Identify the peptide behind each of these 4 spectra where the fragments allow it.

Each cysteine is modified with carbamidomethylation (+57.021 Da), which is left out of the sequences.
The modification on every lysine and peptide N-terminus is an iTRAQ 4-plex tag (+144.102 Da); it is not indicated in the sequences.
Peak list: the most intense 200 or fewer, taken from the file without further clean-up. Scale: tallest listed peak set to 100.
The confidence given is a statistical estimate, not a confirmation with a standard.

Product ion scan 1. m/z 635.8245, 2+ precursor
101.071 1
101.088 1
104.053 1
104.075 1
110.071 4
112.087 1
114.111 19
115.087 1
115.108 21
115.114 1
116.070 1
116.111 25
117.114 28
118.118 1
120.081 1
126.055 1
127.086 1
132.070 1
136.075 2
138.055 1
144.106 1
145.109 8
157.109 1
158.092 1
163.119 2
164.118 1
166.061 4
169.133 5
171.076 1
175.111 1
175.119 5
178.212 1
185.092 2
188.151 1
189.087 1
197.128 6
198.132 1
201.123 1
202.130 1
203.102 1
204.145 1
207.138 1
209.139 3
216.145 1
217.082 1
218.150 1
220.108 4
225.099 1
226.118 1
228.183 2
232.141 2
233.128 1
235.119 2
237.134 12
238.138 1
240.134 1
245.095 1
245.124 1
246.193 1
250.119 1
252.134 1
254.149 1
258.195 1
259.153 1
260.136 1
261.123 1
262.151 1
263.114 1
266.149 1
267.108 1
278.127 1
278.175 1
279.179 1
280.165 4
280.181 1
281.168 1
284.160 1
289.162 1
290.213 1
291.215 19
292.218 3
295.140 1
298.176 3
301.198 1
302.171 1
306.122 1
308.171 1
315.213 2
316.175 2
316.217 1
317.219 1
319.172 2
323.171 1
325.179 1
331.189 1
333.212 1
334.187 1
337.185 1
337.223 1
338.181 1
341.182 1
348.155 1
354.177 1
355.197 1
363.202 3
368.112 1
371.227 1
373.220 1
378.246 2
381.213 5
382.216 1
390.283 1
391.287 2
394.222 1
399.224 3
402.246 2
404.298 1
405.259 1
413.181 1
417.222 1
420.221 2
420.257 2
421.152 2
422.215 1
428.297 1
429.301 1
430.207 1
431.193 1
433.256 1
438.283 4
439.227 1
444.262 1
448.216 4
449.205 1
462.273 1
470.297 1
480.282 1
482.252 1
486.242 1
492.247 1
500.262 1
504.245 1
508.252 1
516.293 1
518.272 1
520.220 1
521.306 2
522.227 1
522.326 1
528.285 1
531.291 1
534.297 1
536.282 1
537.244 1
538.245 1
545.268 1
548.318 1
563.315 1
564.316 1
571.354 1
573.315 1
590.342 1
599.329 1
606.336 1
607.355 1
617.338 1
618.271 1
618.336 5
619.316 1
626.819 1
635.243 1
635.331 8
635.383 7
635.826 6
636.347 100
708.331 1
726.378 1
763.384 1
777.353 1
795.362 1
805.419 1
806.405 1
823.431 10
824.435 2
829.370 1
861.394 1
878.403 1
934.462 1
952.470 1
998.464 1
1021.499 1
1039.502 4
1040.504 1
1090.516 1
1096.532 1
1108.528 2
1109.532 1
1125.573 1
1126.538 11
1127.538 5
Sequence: SSEPYSTISR
Assignment confidence: 99%
Explained intensity: 34%
Cleavages seen: 8 of 9
Source protein: Protein disulfide-isomerase-like protein of the testis (Pdilt, Q9DAN1)
Location: 282-291
Fragment assignments:
- imm R-NH3, 112.09
- reporter, 114.11
- reporter, 115.11
- reporter, 115.11
- reporter, 116.11
- reporter, 117.11
- reporter M+1, 118.12
- imm Y, 136.08
- whole tag, 145.11
- y1-H2O, 157.11
- y1-NH3, 158.09
- y1, 175.12
- a1, 204.15
- b1, 232.14
- y2-NH3, 245.12
- y2, 262.15
- int STI-H2O, 284.16
- int STI, 302.17
- b2, 319.17
- int PYS, 348.16
- a3, 420.22
- b3-H2O, 430.21
- b3, 448.22
- int PYST, 449.21
- b4, 545.27
- y5, 563.32
- p-H2O²⁺, 626.82
- p²⁺, 635.83
- b5, 708.33
- y6, 726.38
- b6-H2O, 777.35
- b6, 795.36
- y7-H2O, 805.42
- y7-NH3, 806.41
- y7, 823.43
- y7 M+1, 824.44
- b7-H2O, 878.40
- y8-H2O, 934.46
- y8, 952.47
- y9-H2O, 1021.50
- y9, 1039.50
- y9 M+1, 1040.50
- b9, 1096.53

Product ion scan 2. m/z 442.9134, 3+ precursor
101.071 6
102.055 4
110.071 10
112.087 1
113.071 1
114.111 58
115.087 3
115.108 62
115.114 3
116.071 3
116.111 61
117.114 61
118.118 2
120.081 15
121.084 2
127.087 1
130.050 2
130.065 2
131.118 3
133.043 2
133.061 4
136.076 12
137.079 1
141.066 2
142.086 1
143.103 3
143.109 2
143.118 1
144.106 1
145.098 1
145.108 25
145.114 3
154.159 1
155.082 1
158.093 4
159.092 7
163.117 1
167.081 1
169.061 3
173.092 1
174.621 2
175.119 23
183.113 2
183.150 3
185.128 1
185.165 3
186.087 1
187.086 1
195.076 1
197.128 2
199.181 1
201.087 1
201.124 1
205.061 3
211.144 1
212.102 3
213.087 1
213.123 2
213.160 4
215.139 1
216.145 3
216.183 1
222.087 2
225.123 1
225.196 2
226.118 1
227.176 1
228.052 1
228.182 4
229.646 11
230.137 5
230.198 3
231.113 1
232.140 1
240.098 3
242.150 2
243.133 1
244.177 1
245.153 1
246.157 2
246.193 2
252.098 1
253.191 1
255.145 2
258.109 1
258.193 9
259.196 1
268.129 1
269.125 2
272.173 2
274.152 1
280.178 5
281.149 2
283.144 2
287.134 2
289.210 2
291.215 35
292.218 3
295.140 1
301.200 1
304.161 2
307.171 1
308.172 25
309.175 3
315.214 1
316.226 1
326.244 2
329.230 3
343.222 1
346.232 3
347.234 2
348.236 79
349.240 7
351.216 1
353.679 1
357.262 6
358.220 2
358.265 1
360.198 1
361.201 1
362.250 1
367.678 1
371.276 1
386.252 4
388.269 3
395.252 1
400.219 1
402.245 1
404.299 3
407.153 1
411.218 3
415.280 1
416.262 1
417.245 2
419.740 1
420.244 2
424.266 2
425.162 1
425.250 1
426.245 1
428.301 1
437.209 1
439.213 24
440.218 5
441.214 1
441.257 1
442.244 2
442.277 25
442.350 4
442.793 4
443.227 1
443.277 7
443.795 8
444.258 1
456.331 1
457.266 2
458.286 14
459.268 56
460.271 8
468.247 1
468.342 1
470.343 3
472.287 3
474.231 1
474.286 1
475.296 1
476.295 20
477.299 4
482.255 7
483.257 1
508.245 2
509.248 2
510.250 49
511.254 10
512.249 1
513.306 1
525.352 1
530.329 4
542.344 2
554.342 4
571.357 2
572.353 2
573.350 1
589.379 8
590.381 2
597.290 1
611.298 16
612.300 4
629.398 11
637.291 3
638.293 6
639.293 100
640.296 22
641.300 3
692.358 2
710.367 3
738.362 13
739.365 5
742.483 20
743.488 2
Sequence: YMAEVLQGK
Assignment confidence: 99%
Explained intensity: 68%
Cleavages seen: 8 of 8
Source protein: B box and SPRY domain-containing protein (Bspry, Q80YW5)
Location: 135-143
Fragment assignments:
- imm Q, 101.07
- imm E, 102.06
- reporter, 114.11
- reporter, 115.11
- reporter, 115.11
- reporter, 116.11
- reporter, 117.11
- reporter M+1, 118.12
- imm Y, 136.08
- imm Y M+1, 137.08
- whole tag, 145.11
- int QG-CO, 158.09
- int AE-CO, 173.09
- y2²⁺, 174.62
- int VL-CO, 185.17
- int QG, 186.09
- int AE, 201.09
- int VL, 213.16
- y3-NH3²⁺, 230.14
- int LQ, 242.15
- a1, 280.18
- y1, 291.22
- y1 M+1, 292.22
- b1, 308.17
- b1 M+1, 309.18
- y2, 348.24
- y2 M+1, 349.24
- a2, 411.22
- b2, 439.21
- b2 M+1, 440.22
- y3-H2O, 458.29
- y3-NH3, 459.27
- y3-NH3 M+1, 460.27
- y3, 476.30
- y3 M+1, 477.30
- a3, 482.26
- a3 M+1, 483.26
- b3, 510.25
- b3 M+1, 511.25
- y4-NH3, 572.35
- y4, 589.38
- y4 M+1, 590.38
- a4, 611.30
- a4 M+1, 612.30
- b4, 639.29
- b4 M+1, 640.30
- b4 M+2, 641.30
- a5, 710.37
- b5, 738.36
- b5 M+1, 739.37

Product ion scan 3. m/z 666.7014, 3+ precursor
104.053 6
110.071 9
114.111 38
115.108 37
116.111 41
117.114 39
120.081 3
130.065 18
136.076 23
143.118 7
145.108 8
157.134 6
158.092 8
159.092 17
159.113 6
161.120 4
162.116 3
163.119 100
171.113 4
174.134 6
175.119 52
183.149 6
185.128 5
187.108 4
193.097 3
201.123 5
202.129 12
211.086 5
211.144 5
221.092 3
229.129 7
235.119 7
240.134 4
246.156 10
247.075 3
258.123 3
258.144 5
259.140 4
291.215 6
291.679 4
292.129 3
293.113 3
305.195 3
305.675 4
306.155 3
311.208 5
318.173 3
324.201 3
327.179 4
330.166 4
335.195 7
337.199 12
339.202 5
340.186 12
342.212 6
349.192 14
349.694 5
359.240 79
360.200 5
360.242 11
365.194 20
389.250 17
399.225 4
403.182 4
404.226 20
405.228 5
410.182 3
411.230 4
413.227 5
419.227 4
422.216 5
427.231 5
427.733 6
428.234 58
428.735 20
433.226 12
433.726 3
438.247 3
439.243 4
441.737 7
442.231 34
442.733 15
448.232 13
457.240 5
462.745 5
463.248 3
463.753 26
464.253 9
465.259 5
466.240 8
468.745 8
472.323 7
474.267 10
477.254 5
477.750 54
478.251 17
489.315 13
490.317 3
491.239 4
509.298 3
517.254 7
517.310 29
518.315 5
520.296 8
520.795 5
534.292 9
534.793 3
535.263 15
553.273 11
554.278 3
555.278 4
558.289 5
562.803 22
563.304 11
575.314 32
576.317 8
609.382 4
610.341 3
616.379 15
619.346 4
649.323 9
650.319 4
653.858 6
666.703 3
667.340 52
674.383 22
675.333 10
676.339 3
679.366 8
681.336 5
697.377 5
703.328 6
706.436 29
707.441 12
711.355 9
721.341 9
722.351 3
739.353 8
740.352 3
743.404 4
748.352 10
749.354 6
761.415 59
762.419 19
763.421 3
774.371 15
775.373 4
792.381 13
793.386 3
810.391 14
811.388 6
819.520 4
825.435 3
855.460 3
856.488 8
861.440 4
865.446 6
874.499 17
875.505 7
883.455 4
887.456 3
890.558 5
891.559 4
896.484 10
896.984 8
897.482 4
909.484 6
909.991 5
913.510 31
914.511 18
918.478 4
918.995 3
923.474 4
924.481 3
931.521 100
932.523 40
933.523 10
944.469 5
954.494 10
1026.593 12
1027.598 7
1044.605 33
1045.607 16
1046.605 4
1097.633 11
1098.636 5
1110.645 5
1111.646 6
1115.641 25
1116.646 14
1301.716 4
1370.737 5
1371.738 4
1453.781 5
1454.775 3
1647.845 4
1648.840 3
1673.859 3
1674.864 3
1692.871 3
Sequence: RDPPAADSIISQAFPLR
Assignment confidence: 60%
Fragment assignments:
- reporter, 114.11
- reporter, 115.11
- reporter, 116.11
- reporter, 117.11
- imm F, 120.08
- y1-NH3, 158.09
- y1, 175.12
- int PAA, 240.13
- b4²⁺, 305.68
- b8-H2O²⁺, 468.75
- b8²⁺, 477.75
- b8²⁺ M+1, 478.25
- b9²⁺, 534.29
- b9²⁺ M+1, 534.79
- int PAADSI, 555.28
- b4, 610.34
- p³⁺, 666.70
- y14²⁺, 743.40
- y8-H2O, 913.51
- y8-H2O M+1, 914.51
- y8, 931.52
- y8 M+1, 932.52
- y8 M+2, 933.52
- b8, 954.49
- y9-H2O, 1026.59
- y9-H2O M+1, 1027.60
- y9, 1044.61
- y9 M+1, 1045.61
- y9 M+2, 1046.61
- y13-H2O, 1370.74
- y13-H2O M+1, 1371.74
- b15-H2O, 1692.87

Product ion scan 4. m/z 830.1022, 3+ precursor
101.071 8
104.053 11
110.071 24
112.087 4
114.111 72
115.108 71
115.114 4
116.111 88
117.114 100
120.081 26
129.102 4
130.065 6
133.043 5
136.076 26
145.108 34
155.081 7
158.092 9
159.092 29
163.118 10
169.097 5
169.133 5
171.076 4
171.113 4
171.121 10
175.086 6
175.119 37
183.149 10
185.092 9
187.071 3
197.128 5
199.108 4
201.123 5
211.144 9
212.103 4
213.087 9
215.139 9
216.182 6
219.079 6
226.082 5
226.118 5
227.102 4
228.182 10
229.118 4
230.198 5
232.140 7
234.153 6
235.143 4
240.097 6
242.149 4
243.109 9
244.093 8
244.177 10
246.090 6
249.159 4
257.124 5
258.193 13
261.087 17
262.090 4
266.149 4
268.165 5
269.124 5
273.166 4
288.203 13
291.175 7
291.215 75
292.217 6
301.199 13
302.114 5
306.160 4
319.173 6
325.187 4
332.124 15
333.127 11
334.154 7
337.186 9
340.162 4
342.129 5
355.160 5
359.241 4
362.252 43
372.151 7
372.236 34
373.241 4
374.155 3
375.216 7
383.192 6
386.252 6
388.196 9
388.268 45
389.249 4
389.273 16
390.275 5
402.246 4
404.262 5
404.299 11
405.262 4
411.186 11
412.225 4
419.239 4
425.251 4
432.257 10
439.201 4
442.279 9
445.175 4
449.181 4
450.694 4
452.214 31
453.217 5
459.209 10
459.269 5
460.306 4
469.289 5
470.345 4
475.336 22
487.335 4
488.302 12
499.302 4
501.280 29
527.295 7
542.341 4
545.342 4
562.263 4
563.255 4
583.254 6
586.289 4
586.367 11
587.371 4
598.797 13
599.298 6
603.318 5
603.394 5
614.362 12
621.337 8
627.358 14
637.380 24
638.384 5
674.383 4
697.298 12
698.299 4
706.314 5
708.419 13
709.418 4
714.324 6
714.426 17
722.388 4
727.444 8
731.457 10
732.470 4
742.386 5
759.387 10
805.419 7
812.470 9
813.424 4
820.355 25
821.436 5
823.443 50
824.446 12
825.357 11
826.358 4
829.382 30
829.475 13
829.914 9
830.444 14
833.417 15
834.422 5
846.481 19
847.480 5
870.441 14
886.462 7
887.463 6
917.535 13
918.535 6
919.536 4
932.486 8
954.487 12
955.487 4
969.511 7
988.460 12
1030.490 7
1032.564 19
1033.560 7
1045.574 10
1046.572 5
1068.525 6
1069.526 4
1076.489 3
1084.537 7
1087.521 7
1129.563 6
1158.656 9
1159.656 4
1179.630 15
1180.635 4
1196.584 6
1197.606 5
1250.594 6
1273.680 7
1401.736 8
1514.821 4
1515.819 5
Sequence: VQPPAADMNQLFWDQQLAK
Assignment confidence: 99%
Explained intensity: 45%
Cleavages seen: 17 of 18
Source protein: GLIPR1-like protein 1 (Glipr1l1, Q9DAG6)
Location: 56-74
Fragment assignments:
- imm Q, 101.07
- imm M, 104.05
- reporter, 114.11
- reporter, 115.11
- reporter, 115.11
- reporter, 116.11
- reporter, 117.11
- imm F, 120.08
- whole tag, 145.11
- imm W, 159.09
- a1, 216.18
- b1, 244.18
- int PPA, 266.15
- y1, 291.22
- y1 M+1, 292.22
- int PPAA, 337.19
- int PAAD, 355.16
- y2, 362.25
- int DQQ, 372.15
- b2, 372.24
- b2 M+1, 373.24
- int FWD, 449.18
- int PPAAD, 452.21
- int PPAAD M+1, 453.22
- b3, 469.29
- y3, 475.34
- int LFWD, 562.26
- int PPAADM, 583.25
- y4-NH3, 586.37
- y4-NH3 M+1, 587.37
- y4, 603.39
- b5, 637.38
- b5 M+1, 638.38
- b6, 708.42
- b6 M+1, 709.42
- y5-NH3, 714.43
- y5, 731.46
- b7, 823.44
- b7 M+1, 824.45
- y6, 846.48
- y6 M+1, 847.48
- b8, 954.49
- b8 M+1, 955.49
- y7, 1032.56
- y7 M+1, 1033.56
- b9, 1068.53
- b9 M+1, 1069.53
- y8, 1179.63
- y8 M+1, 1180.64
- b10, 1196.58

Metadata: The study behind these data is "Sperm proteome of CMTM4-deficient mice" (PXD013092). Biological source: Mus musculus. Experimental condition: material: sperm; itraq mix: Cmtm4 knockout and wild type. Digested with trypsin. The measurements were made on Q Exactive.